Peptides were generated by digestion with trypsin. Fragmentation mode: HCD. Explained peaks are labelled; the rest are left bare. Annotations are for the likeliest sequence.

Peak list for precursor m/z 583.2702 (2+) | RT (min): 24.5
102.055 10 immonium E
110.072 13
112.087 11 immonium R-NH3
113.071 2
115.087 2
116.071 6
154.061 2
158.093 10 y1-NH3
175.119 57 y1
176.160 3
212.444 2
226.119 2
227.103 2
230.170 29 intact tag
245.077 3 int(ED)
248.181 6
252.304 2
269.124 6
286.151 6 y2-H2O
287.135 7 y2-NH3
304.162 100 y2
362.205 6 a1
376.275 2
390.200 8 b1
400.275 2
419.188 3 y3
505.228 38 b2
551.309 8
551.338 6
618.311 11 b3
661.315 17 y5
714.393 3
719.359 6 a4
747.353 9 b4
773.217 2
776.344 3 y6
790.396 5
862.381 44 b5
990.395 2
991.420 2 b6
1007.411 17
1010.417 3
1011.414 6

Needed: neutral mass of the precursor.
M = (m/z − 1.00728) × 2 = 1164.526 Da.

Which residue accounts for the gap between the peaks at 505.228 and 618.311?
The match is leucine or isoleucine (L/I): gap 113.083, residue mass 113.084.

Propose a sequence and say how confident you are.
[+229.1629]-C[+57.0215]DLEDER (prob. 0.99)

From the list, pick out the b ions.
b1, b2, b3, b4, b5 and b6.

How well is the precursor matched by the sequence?
The error is -2.2 ppm, given a calculated m/z of 583.2715.